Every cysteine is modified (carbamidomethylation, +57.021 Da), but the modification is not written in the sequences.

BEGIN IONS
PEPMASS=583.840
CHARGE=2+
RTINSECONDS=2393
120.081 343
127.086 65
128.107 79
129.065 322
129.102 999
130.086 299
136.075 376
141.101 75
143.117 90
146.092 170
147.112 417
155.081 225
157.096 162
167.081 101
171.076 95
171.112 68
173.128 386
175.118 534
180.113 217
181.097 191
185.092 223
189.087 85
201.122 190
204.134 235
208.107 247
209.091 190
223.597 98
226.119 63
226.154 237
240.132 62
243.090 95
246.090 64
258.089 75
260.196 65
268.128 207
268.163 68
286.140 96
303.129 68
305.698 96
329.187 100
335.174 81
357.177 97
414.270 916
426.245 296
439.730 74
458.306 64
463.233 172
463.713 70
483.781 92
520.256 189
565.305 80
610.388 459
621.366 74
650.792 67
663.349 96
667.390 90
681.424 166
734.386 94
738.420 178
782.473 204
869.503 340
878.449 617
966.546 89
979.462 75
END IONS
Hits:
1. VTPSTAPVPGLK (confidence 99%)
PTMs: none; Intensity explained: 44%; Bond coverage: 8 of 11; Protein match: Serine/threonine-protein kinase 36 (Stk36, Q69ZM6); Protein positions: 334-345; Taxon: Mus musculus; Precursor neutral mass: 1165.665 Da; Order not fixed by the main ion series: V1-T2, P7-V8, P9-G10
Peak identities: 129.102: y1-H2O, 414.270: y4, 610.388: y6, 147.112: y1, 173.128: a2, 869.503: y9, 130.086: y1-NH3, 426.245: y9-H2O++, 268.128: int. TPS-H2O, 782.473: y8, 201.122: b2, 681.424: y7, 357.177: int. PSTA, 286.140: int. TPS, 305.698: y6++, 483.781: y10++, 966.546: y10, 268.163: int. APV, 260.196: y2

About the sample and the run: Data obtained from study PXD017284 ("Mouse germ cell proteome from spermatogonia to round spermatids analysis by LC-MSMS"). The sample analysed here came from Mus musculus. Sample details: material: male germ cells; fraction: fraction 4. Enzyme used for proteolysis: trypsin. Setup: Q Exactive HF, HCD.